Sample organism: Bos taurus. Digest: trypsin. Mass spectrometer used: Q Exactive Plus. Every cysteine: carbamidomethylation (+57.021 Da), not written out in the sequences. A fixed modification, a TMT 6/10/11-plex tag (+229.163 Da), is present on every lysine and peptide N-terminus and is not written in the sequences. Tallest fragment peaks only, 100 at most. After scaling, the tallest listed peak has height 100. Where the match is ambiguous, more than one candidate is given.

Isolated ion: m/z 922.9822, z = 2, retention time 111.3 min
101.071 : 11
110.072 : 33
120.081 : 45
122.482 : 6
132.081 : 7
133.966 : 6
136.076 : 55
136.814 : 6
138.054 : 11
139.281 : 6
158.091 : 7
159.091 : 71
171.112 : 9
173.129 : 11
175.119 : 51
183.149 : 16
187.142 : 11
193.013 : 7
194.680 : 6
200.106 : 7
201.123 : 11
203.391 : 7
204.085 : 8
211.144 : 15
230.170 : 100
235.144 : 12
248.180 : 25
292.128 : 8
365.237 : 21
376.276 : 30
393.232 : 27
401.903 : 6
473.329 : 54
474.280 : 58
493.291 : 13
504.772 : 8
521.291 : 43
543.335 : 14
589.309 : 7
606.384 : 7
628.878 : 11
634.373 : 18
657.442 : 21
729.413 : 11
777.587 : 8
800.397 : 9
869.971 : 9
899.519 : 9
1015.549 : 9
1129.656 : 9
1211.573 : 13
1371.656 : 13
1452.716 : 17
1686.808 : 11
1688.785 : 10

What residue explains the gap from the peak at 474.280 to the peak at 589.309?
The gap equals 115.029 and corresponds to aspartate (D), which has a residue mass of 115.027.

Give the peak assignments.
imm. Q	101.071
imm. F	120.081
imm. Y	136.076
y1-NH3	158.091
imm. W	159.091
y1	175.119
tag ion	230.170
a1	365.237
b1	393.232
y3	474.280
a2	493.291
b2	521.291
y4	589.309
a3	606.384
b3	634.373
y9	1211.573
b9	1371.656
y11	1452.716

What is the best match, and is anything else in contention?
YQIWTSFTDWLR (confidence 99%)

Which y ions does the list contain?
y1, y3, y4, y9 and y11.

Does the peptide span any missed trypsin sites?
No missed sites.

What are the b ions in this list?
b1, b2, b3 and b9.

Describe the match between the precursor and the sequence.
Theoretical m/z = 922.9803, thus error = +2.1 ppm.